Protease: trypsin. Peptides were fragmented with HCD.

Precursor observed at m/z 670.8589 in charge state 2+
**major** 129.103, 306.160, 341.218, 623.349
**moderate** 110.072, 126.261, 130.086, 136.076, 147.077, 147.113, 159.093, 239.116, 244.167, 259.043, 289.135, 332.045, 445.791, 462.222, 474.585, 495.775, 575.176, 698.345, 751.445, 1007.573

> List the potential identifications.
WFQQKPGQPPK (confidence 99%)

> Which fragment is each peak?
341.218: y3, 129.103: y1-18, 623.349: y6, 306.160: a2, 159.093: imm(W), 244.167: y2, 147.113: y1, 751.445: y7, 495.775: y9-17^2+, 1007.573: y9, 130.086: y1-17